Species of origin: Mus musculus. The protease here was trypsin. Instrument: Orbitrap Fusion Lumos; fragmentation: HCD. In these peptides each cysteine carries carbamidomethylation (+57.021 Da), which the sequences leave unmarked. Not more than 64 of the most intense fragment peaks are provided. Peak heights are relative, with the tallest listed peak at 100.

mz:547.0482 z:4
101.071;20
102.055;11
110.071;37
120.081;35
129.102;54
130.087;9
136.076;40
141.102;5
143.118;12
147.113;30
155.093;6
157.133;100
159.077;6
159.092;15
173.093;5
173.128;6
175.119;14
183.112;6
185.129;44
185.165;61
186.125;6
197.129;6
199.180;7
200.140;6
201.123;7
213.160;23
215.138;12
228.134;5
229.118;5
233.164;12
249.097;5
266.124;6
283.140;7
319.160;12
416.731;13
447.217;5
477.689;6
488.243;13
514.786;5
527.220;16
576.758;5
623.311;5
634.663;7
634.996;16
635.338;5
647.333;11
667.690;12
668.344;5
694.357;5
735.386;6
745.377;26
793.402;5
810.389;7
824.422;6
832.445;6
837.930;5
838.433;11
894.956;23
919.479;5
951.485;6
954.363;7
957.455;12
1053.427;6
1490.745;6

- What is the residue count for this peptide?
  20 amino acid residues.

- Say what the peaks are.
  101.071 (imm. Q) | 110.071 (imm. H) | 120.081 (imm. F) | 129.102 (y(1)-18) | 130.087 (y(1)-17) | 136.076 (imm. Y) | 147.113 (y(1)) | 157.133 (a(2)) | 173.128 (int. SL-28) | 183.112 (int. SL-18) | 185.129 (b(2)) | 185.165 (int. LV-28) | 186.125 (int. GK) | 200.140 (int. LN-28) | 201.123 (int. SL) | 213.160 (int. LV) | 228.134 (int. LN) | 319.160 (y(3)) | 447.217 (y(4)) | 634.663 (y(17)^3) | 647.333 (y(6)) | 667.690 (y(18)^3) | 668.344 (y(11)^2) | 745.377 (y(13)^2) | 810.389 (y(7)) | 837.930 (y(15)^2) | 894.956 (y(16)^2) | 951.485 (y(17)^2) | 957.455 (y(8))

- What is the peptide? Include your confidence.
  ALVLNGKPGHLQFYSLQGDK
How sure: 99%

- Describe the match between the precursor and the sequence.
  m/z (calc) = 547.0496; error = -2.5 ppm.

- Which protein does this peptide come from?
  WD repeat-containing protein 75 (Wdr75, Q3U821), residues 347 to 366.

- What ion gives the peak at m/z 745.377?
  The identity of the m/z 745.377 peak is y(13)^2: the last 13 residues (PGHLQFYSLQGDK), charge 2+.

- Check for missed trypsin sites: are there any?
  Count: 0.